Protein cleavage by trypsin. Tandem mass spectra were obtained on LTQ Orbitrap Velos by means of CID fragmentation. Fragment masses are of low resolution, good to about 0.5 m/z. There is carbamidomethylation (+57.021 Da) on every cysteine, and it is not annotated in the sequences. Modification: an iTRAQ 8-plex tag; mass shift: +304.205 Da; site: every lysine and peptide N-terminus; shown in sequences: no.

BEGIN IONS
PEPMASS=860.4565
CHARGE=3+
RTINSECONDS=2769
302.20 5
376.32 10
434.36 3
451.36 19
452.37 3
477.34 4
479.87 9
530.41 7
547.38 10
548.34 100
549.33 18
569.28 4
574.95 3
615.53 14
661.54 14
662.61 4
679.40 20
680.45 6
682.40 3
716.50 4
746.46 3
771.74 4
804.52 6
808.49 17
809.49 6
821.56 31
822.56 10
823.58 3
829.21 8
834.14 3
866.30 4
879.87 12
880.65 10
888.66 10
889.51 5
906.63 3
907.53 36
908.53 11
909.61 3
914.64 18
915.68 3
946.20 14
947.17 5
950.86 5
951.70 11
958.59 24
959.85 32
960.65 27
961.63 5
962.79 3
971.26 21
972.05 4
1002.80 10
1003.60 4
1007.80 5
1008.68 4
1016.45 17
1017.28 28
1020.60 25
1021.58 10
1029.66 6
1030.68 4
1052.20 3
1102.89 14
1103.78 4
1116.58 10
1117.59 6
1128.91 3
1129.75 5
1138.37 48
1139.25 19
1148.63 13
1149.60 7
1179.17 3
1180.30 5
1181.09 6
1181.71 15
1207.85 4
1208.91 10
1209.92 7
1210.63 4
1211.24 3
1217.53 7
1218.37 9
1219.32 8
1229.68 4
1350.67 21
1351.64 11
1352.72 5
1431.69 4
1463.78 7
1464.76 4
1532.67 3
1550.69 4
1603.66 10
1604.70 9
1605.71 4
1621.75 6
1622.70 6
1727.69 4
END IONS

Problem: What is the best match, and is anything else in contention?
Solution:
1) ATSDEVLQSDLSAHCIPK: 0.99

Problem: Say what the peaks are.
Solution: 376.32 b1, 434.36 y1-NH3, 451.36 y1, 452.37 y1 iso1, 477.34 b2, 479.87 y5 2+, 530.41 y2-H2O, 547.38 b3-NH3, 548.34 y2, 549.33 y2 iso1, 615.53 y8 2+, 661.54 y3, 662.61 y3 iso1, 679.40 b4, 680.45 b4 iso1, 716.50 y10 2+, 804.52 y4-NH3, 808.49 b5, 809.49 b5 iso1, 821.56 y4, 822.56 y4 iso1, 879.87 b14 2+, 907.53 b6, 908.53 b6 iso1, 958.59 y5, 959.85 b15 2+, 1016.45 b16 2+, 1020.60 b7, 1021.58 b7 iso1, 1029.66 y6, 1030.68 y6 iso1, 1052.20 y16 2+, 1102.89 y17 2+, 1116.58 y7, 1117.59 y7 iso1, 1148.63 b8, 1149.60 b8 iso1, 1229.68 y8, 1350.67 b10, 1351.64 b10 iso1, 1463.78 b11, 1464.76 b11 iso1, 1550.69 b12, 1621.75 b13, 1622.70 b13 iso1

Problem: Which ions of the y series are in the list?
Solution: y1, y2, y3, y4, y5, y6, y7, y8, y10, y16 and y17.

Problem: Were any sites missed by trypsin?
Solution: No site was missed.

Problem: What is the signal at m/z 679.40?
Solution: The peak at m/z 679.40 is assigned to b4, which represents the first 4 residues (ATSD), charge 1+.

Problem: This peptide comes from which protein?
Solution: Protein phosphatase 1E (Ppm1e, Q80Z30, Rattus norvegicus), residues 165 to 182.